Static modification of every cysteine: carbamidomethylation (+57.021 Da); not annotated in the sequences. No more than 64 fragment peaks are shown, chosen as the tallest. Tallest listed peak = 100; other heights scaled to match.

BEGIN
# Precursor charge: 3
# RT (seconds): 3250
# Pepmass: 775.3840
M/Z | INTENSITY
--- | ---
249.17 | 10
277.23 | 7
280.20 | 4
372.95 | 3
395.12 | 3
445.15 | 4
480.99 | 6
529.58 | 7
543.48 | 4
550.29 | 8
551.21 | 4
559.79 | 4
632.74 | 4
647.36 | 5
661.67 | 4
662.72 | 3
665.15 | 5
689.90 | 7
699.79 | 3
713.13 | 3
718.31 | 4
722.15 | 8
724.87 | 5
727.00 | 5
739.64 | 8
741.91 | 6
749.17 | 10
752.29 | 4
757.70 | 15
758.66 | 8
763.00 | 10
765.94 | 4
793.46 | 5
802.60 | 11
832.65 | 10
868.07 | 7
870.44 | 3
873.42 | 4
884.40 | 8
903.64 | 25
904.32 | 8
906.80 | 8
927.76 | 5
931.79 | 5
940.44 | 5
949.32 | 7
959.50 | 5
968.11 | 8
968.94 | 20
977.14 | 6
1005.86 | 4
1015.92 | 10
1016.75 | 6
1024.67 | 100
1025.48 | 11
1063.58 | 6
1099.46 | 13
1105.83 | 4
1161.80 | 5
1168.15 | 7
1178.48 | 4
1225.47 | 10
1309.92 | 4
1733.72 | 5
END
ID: YIIEAANHPTDPEADEILANK
ID confidence: secure
Elemental formula: C102H158N26O36
Monoisotopic mass: 2323.1332 Da
Explained intensity: 44%
Backbone bonds with an ion: 9 of 20
Neutral mass: 2323.130 Da
Residues the ladder does not order: Y1-I2, N7-D11, P12-E13, D15-I17, L18-K21
Peak labels: 1024.67 is y19(2+), 903.64 is y17(2+), 1099.46 is y10, 802.60 is y7, 1225.47 is b11, 249.17 is a2, 1015.92 is y19-H2O(2+) or y19-NH3(2+), 832.65 is y15(2+), 968.11 is y18(2+), 550.29 is y10(2+), 277.23 is b2, 868.07 is y16(2+), 940.44 is b17(2+), 445.15 is y4, 873.42 is y8

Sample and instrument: Proteolysis: trypsin. Fragmentation = CID. Low-resolution MS/MS; allow 0.5 m/z on fragment masses.